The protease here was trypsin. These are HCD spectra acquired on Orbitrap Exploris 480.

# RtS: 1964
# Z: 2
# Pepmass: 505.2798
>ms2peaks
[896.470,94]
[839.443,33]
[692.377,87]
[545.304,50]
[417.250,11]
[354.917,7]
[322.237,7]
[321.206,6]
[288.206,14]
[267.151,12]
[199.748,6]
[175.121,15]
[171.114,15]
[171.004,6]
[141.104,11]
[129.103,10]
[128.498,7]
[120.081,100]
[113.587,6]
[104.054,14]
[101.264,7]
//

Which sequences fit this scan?
LGFFQELR (prob. 99%)

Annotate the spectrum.
120.081: immonium F, 171.114: b2, 175.121: y1, 288.206: y2, 417.250: y3, 545.304: y4, 692.377: y5, 839.443: y6, 896.470: y7

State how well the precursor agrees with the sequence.
Compared with the calculated m/z (505.2769), the error amounts to +5.7 ppm.

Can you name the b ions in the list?
b2.

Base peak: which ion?
m/z 120.081, ion immonium F, the immonium ion of phenylalanine.